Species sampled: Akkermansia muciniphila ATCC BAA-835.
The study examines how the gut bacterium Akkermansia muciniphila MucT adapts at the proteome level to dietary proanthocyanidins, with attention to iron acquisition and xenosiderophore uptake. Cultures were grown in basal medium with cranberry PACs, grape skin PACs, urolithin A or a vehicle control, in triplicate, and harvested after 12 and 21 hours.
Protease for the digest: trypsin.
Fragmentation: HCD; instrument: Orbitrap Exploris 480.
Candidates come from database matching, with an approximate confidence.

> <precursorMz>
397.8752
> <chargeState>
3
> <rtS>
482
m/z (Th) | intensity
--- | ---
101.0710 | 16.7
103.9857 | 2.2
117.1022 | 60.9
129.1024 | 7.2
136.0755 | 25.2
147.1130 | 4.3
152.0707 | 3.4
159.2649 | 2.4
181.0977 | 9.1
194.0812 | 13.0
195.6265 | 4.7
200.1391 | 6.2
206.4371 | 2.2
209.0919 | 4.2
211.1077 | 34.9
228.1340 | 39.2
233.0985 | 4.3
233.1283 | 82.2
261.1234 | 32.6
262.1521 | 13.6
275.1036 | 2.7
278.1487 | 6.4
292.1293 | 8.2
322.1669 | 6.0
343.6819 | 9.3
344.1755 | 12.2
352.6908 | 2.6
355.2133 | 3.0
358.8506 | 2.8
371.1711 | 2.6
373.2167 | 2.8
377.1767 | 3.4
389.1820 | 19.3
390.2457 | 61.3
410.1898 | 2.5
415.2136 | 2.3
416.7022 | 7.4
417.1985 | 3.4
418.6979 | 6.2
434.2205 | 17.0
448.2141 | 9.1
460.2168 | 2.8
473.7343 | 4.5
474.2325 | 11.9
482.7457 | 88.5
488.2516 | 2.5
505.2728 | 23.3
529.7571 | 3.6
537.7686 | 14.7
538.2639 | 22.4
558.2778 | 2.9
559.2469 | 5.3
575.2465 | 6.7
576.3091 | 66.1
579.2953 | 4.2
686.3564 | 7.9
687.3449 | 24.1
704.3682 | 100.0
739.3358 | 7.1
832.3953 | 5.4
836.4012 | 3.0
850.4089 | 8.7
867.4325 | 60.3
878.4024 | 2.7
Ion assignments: y1+ = 147.1130; y3+ = 390.2457; y3++ = 195.6265; y4+ = 505.2728; y5+ = 576.3091; y6+ = 704.3682; y6++ = 352.6908; y7+ = 867.4325; y7++ = 434.2205; y8++ = 482.7457; y8+++ = 322.1669; b2+ = 228.1340; b4+ = 488.2516; b6+ = 687.3449; y1-H2O+ = 129.1024; y3-NH3+ = 373.2167; y6-H2O+ = 686.3564; y6-H2O++ = 343.6819; y6-NH3++ = 344.1755; y7-NH3+ = 850.4089; y8-NH3++ = 474.2325; y9-H2O++ = 537.7686; y9-NH3++ = 538.2639; b2-NH3+ = 211.1077; a2+ = 200.1391; int PY-CO = 233.1283; int PY = 261.1234; int YQ = 292.1293; int QPY = 389.1820; int PYQA = 460.2168; int PYQAD = 575.2465; Imm-Q = 101.0710; Imm-Y = 136.0755
Top hit: VQPYQADSRK
Estimated confidence: confident, 99%
Precursor mass error: -0.5 ppm; Explained intensity: 80%; Backbone bonds with an ion: 7 of 9; Protein match: Peptidase M16 domain protein (Amuc_0576, B2UPD6); Residues: 465-474; Organism: Akkermansia muciniphila; Order taken from the database: V1-Q2, S8-R9